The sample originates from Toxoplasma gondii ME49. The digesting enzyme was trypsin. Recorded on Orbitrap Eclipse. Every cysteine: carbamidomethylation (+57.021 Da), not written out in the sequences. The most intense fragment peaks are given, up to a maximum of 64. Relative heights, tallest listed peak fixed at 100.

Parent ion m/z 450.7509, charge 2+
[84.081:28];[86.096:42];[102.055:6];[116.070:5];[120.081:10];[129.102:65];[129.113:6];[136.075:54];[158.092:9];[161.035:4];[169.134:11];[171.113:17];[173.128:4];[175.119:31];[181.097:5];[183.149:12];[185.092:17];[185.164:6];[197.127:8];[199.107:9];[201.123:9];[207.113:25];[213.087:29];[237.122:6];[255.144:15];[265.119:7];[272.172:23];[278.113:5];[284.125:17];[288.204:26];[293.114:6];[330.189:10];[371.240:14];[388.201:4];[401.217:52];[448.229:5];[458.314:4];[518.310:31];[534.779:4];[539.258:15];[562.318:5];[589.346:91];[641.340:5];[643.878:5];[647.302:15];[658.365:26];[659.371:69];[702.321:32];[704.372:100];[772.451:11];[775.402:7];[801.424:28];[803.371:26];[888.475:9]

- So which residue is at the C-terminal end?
  Arginine (R).

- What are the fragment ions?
  y1 (175.119), y2 (272.172), y3 (371.240), y4 (518.310), y5 (589.346), y6 (704.372), y7 (801.424), y7++ (401.217), b2 (197.127), y1-NH3 (158.092), y2-NH3 (255.144), a2 (169.134), int PDA (284.125), F immonium (120.081), R immonium (129.113)

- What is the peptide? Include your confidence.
  VPDAFVPR
Posterior probability: 0.99

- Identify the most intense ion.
  The ion at m/z 704.372 is y6, corresponding to the last 6 residues (DAFVPR), charge 1+.